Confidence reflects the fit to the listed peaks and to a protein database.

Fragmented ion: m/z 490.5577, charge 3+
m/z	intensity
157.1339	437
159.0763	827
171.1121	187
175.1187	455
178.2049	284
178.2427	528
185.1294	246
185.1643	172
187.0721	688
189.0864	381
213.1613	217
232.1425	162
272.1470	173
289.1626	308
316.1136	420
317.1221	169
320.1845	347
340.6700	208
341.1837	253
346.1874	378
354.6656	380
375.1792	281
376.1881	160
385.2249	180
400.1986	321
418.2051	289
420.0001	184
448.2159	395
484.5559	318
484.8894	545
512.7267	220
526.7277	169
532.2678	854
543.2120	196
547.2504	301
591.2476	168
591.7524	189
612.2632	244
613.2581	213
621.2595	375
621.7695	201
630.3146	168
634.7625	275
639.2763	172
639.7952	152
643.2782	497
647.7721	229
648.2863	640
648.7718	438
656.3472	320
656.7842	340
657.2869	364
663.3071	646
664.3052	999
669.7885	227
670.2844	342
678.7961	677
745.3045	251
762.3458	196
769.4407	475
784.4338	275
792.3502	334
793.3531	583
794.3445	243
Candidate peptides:
1. LASIGVENTEENR plus a calcium ion in place of two protons (+37.947 Da), site not determined	0.90
Observed mass: 1468.651 Da
Explained peaks:
157.1339	437	a2+
159.0763	827	unknown
171.1121	187	unknown
175.1187	455	y1+
178.2049	284	unknown
178.2427	528	unknown
185.1294	246	b2+
185.1643	172	unknown
187.0721	688	unknown
189.0864	381	unknown
213.1613	217	unknown
232.1425	162	unknown
272.1470	173	unknown
289.1626	308	y2+
316.1136	420	unknown
317.1221	169	unknown
320.1845	347	unknown
340.6700	208	unknown
341.1837	253	unknown
346.1874	378	unknown
354.6656	380	unknown
375.1792	281	unknown
376.1881	160	unknown
385.2249	180	unknown
400.1986	321	y3-H2O+
418.2051	289	y3+
420.0001	184	unknown
448.2159	395	unknown
484.5559	318	parent-H2O+++
484.8894	545	parent-NH3+++
512.7267	220	unknown
526.7277	169	unknown
532.2678	854	unknown
543.2120	196	y9++
547.2504	301	y4+
591.2476	168	y10-NH3++
591.7524	189	y10-NH3++ isotope
612.2632	244	unknown
613.2581	213	unknown
621.2595	375	unknown
621.7695	201	unknown
630.3146	168	unknown
634.7625	275	y11-NH3++
639.2763	172	unknown
639.7952	152	unknown
643.2782	497	y11++
647.7721	229	unknown
648.2863	640	y5+
648.7718	438	unknown
656.3472	320	unknown
656.7842	340	unknown
657.2869	364	unknown
663.3071	646	unknown
664.3052	999	unknown
669.7885	227	y12-H2O++
670.2844	342	y12-NH3++
678.7961	677	y12++
745.3045	251	y6-NH3+
762.3458	196	y6+
769.4407	475	unknown
784.4338	275	unknown
792.3502	334	unknown
793.3531	583	unknown
794.3445	243	unknown

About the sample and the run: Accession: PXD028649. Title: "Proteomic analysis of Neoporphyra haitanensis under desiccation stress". Taxon: Pyropia haitanensis. The sample: material: thalli; treatment: desiccation to 5% relative water content. The sample was digested using trypsin. Instrument used: Orbitrap Fusion Lumos. Fragmentation used: HCD.